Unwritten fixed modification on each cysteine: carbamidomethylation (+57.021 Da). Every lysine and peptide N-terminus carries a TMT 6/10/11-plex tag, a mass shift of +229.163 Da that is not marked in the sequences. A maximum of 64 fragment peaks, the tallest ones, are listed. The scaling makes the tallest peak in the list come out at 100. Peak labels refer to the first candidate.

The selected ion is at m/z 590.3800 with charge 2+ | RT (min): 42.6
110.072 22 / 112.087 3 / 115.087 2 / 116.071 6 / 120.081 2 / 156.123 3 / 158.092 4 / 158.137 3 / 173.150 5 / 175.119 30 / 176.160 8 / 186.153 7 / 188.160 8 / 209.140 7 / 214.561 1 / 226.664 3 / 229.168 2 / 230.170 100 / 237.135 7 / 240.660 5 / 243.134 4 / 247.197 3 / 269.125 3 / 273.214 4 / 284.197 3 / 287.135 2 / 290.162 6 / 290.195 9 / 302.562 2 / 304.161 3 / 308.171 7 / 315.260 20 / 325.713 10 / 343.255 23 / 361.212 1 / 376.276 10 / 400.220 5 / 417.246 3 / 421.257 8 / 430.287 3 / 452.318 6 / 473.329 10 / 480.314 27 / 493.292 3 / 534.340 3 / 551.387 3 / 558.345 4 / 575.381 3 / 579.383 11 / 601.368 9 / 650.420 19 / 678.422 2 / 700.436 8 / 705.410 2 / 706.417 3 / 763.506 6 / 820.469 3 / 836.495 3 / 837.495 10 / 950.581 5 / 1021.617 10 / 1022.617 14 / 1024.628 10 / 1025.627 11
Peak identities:
- y1, 175.12
- y2, 304.16
- y3, 417.25
- y5, 601.37
- y6, 700.44
- y7, 837.50
- b1, 343.26
- b2, 480.31
- b3, 579.38
- b4, 650.42
- b4++, 325.71
- b5, 763.51
- y1-NH3, 158.09
- y2-NH3, 287.14
- y3-NH3, 400.22
- y7-NH3, 820.47
- a1, 315.26
- a2, 452.32
- a3, 551.39
- int(HV-CO), 209.14
- int(HV), 237.14
- int(LE), 243.13
- int(VAI), 284.20
- int(HVA), 308.17
- int(HVAI), 421.26
- H immonium, 110.07
- R-NH3 immonium, 112.09
- cleaved tag, 230.17
Interpretation: LHVAILER [strong]
Explained intensity: 67%
Cleavages seen: 7 of 7
Protein: Plectin (Plec, Q9QXS1)
Observed mass: 1178.745 Da

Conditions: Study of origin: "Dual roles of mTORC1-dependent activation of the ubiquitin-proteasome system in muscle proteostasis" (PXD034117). Sample source (organism): Mus musculus. Sample conditions: material: skeletal muscle. Protease for the digest: trypsin. The data come from Q Exactive HF.